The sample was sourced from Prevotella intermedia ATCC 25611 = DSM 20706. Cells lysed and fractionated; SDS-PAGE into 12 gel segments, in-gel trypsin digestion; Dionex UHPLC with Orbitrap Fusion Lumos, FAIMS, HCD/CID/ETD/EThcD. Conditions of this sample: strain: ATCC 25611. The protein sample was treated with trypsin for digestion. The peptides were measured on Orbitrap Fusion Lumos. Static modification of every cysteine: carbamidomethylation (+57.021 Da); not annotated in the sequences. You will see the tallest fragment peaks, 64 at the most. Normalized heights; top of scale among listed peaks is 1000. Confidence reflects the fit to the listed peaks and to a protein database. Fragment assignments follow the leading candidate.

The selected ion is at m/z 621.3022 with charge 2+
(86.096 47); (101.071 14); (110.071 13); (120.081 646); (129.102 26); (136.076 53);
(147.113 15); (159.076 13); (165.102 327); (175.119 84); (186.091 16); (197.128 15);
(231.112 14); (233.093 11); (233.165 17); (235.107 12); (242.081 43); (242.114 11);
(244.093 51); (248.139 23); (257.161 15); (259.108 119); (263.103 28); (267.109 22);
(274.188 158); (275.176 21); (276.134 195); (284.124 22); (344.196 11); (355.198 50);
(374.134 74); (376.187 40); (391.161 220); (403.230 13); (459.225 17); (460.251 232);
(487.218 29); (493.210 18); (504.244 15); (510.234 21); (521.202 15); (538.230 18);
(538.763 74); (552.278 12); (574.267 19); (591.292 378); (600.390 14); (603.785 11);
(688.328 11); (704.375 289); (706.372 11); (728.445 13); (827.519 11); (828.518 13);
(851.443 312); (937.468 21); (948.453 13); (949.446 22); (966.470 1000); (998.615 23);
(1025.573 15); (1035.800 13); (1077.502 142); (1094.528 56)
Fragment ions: 86.10 (imm(L/I)), 101.07 (imm(Q)), 120.08 (imm(F)), 175.12 (y1), 235.11 (internal DF-28), 244.09 (internal QD), 248.14 (a2), 257.16 (y2-17), 259.11 (b2-17), 263.10 (internal DF), 274.19 (y2), 276.13 (b2), 374.13 (b3-17), 376.19 (internal DFL), 391.16 (b3), 403.23 (y3), 460.25 (y4), 504.24 (internal QDFL), 510.23 (a4), 521.20 (b4-17), 538.23 (b4), 538.76 (y9-18^2), 574.27 (y5-17), 591.29 (y5), 704.38 (y6), 851.44 (y7), 948.45 (y8-18), 949.45 (y8-17), 966.47 (y8), 1077.50 (y9-17), 1094.53 (y9)
Proposed peptide: FQDFLMGEVR
Probability: 0.99
Explained intensity: 82%
Bond coverage: 9 of 9
Neutral mass: 1240.590 Da
Order taken from the database: none